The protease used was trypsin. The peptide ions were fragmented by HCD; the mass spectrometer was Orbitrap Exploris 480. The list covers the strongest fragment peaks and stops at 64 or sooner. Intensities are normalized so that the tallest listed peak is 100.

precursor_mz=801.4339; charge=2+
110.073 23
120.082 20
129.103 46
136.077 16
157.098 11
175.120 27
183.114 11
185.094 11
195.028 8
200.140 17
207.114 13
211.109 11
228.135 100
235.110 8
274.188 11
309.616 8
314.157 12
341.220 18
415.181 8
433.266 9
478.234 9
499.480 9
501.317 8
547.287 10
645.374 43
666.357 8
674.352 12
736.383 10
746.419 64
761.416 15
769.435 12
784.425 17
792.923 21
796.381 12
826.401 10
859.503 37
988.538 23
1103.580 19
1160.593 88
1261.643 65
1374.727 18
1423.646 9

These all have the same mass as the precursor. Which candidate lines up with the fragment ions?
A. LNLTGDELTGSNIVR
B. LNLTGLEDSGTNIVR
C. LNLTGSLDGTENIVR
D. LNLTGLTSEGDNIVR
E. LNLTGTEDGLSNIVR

A

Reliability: secure
Labelled peaks: 175.120 is y1+ | 274.188 is y2+ | 501.317 is y4+ | 645.374 is y6+ | 746.419 is y7+ | 859.503 is y8+ | 988.538 is y9+ | 1103.580 is y10+ | 1160.593 is y11+ | 1261.643 is y12+ | 1374.727 is y13+ | 228.135 is b2+ | 341.220 is b3+ | 736.383 is y14-NH3++ | 211.109 is b2-NH3+ | 200.140 is a2+ | 792.923 is precursor-NH3++ | 415.181 is int. GDEL